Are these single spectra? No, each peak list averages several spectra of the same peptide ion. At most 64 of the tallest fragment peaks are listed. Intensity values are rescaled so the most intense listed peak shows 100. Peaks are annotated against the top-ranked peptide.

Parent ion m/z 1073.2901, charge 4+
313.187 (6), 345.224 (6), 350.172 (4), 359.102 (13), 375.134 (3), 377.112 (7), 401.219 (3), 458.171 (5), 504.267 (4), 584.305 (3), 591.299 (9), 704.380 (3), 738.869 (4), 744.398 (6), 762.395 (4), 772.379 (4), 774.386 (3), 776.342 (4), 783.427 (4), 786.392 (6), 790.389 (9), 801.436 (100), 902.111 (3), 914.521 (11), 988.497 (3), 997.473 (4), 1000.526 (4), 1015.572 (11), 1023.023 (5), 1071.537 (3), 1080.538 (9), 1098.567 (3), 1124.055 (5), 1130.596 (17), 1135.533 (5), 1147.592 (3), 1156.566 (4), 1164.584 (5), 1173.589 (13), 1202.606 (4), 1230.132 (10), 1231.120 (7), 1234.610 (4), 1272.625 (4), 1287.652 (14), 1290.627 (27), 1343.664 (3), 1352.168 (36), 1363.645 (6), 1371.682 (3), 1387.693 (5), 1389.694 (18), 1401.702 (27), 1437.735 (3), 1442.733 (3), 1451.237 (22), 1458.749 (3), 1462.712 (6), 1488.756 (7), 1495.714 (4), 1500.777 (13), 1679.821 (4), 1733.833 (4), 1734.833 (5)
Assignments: int. C[+57.0215]DT-H2O at 359.102; int. VC[+57.0215]D at 375.134; int. C[+57.0215]DT at 377.112; y7²⁺ at 401.219; y4 at 504.267; y5 at 591.299; y6 at 704.380; b14²⁺ at 738.869; a7 at 762.395; b7-H2O at 772.379; b15²⁺ at 774.386; y7-H2O at 783.427; b7 at 790.389; y7 at 801.436; y8 at 914.521; b9 at 1000.526; y9 at 1015.572; b19²⁺ at 1023.023; b20-H2O²⁺ at 1071.537; b20²⁺ at 1080.538; b21²⁺ at 1124.055; y10 at 1130.596; b10 at 1147.592; b22-H2O²⁺ at 1164.584; b22²⁺ at 1173.589; b23²⁺ at 1230.132; y11-H2O at 1272.625; b24²⁺ at 1287.652; y11 at 1290.627; b25-NH3²⁺ at 1343.664; b25²⁺ at 1352.168; y12-H2O at 1371.682; b13-H2O at 1387.693; y12 at 1389.694; b26²⁺ at 1401.702; b27-NH3²⁺ at 1442.733; b27²⁺ at 1451.237; y13 at 1488.756; b28²⁺ at 1500.777; b31-H2O²⁺ at 1679.821
Proposed sequence: VFAYATHPIFSGNAANNLRN[+0.9840]SVIDEVVVC[+57.0215]DTIPLSDEIK, low / VFAYATHPIFSGNAAN[+0.9840]NLRNSVIDEVVVC[+57.0215]DTIPLSDEIK, very low / VFAYATHPIFSGNAANN[+0.9840]LRNSVIDEVVVC[+57.0215]DTIPLSDEIK, very low
These differ only in where the modification sits.
Protein: Ribose-phosphate pyrophosphokinase (prs, P0A717); Protein positions: 244-282; Taxon: Escherichia coli

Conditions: Sampled organism(s): Escherichia coli. Fragmentation = HCD.